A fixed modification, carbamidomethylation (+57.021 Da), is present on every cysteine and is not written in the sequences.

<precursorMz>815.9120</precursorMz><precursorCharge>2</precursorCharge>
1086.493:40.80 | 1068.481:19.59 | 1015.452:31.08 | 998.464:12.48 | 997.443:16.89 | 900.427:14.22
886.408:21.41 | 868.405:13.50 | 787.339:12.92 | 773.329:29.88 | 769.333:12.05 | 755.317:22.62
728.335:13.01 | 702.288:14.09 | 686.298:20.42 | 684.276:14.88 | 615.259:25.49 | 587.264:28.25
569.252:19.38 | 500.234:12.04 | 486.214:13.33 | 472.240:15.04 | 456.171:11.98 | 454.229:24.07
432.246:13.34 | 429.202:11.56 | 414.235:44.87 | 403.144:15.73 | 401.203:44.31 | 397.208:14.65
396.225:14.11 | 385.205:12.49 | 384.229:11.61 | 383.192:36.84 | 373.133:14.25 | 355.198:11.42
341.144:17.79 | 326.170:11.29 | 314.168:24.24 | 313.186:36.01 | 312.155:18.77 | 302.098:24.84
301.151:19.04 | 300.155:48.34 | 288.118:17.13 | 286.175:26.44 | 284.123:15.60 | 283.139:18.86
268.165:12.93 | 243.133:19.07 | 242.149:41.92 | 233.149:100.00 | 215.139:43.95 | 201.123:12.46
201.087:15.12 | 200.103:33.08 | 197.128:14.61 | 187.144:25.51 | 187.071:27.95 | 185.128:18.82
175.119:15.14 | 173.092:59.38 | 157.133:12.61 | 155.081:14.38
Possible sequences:
- ADLTADDALEALQATL	0.99
Elemental formula: C69H115N17O28 | Monoisotopic mass: 1629.8097 Da | Error: -0.2 ppm | Cleavages seen: 12 of 15 | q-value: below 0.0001 | Source protein: 5'-nucleotidase SurE (surE, Q5LQ08) | Protein positions: 245-260 | Species: Ruegeria pomeroyi
Peak identities: 155.081 [TA-H2O internal] | 157.133 [AL-CO internal] | 173.092 [TA internal] | 185.128 [AL internal] | 187.071 [b2] | 200.103 [QA internal] | 201.087 [EA internal] | 215.139 [y2-H2O] | 233.149 [y2] | 242.149 [LQ internal] | 243.133 [LE internal] | 283.139 [QAT-H2O internal] | 286.175 [y3-H2O] | 288.118 [TAD internal] | 300.155 [b3] | 301.151 [QAT internal] | 302.098 [ADD internal] | 313.186 [ALQ internal] | 314.168 [ALE internal] | 373.133 [ADDA internal] | 383.192 [b4-H2O] | 385.205 [ALEA internal] | 401.203 [b4] | 403.144 [TADD internal] | 414.235 [y4-H2O] | 432.246 [y4] | 454.229 [b5-H2O] | 472.240 [b5] | 569.252 [b6-H2O] | 587.264 [b6] | 684.276 [b7-H2O] | 702.288 [b7] | 755.317 [b8-H2O] | 773.329 [b8] | 868.405 [b9-H2O] | 886.408 [b9] | 997.443 [b10-H2O] | 1015.452 [b10] | 1068.481 [b11-H2O] | 1086.493 [b11]

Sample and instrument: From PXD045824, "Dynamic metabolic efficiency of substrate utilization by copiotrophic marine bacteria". The study covers Alteromonas macleodii and Ruegeria pomeroyi DSS-3. Sample details: strain: DSS-3; material: cells; medium: glucose + acetate. The digesting enzyme was trypsin. Acquisition instrument: Orbitrap Fusion.